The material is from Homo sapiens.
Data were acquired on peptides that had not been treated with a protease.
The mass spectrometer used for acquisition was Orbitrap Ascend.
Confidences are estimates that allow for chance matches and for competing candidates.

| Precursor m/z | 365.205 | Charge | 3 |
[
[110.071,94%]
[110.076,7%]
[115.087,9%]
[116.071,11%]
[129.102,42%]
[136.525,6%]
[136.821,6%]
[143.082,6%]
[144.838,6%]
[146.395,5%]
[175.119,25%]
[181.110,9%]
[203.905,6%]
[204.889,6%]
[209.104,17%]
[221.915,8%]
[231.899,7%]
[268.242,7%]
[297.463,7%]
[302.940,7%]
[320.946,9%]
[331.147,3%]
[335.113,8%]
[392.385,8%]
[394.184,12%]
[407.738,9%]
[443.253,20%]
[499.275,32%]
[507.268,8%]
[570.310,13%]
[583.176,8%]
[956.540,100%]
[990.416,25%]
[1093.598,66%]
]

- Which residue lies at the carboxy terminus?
  Arginine, written R.

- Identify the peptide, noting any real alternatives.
  HAANLAGQRR
Match confidence: 99%
Also possible: none close

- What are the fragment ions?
  110.071 immonium H
115.087 int. AA-CO
143.082 int. AA
175.119 y1+
181.110 a2+
209.104 b2+
394.184 b4+
407.738 y7++
443.253 y8++
499.275 y4-NH3+
507.268 b5+
570.310 y5-NH3+
956.540 y9+
1093.598 p+

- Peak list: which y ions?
  y1, y7, y8 and y9.

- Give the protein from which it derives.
  Inactive tyrosine-protein kinase 7 (PTK7, Q13308), residues 392 to 401.

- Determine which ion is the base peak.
  m/z 956.540 corresponds to y9+, i.e. the last 9 residues (AANLAGQRR), charge 1+.